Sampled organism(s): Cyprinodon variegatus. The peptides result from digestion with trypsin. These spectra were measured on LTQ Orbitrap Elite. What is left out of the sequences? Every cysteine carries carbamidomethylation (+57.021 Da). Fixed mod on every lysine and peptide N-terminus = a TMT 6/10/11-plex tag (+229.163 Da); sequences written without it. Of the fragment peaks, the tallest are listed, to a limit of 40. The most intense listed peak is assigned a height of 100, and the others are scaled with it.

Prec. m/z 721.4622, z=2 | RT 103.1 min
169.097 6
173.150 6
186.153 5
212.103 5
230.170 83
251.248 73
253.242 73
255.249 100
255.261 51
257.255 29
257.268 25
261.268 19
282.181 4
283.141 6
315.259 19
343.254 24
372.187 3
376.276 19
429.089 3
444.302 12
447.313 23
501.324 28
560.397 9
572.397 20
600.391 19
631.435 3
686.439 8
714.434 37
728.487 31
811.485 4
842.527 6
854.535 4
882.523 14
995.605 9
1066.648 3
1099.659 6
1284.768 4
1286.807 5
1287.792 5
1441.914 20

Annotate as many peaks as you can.
whole tag = 230.17, int PAI = 282.18, int NPA = 283.14, a1 = 315.26, b1 = 343.25, int TGVN = 372.19, y1 = 376.28, b2 = 444.30, y2 = 447.31, b3 = 501.32, y3 = 560.40, a4 = 572.40, b4 = 600.39, y4 = 631.44, a5 = 686.44, b5 = 714.43, y5 = 728.49, b6 = 811.49, y6 = 842.53, a7 = 854.54, b7 = 882.52, b8 = 995.61, b9 = 1066.65, y9 = 1099.66, prec = 1441.91

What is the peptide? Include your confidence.
LTGVNPAIAK 99%

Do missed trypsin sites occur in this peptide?
There are none.

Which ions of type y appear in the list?
y1, y2, y3, y4, y5, y6 and y9.

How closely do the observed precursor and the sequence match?
The calculated m/z equals 721.4608; accordingly, the error equals +2.0 ppm.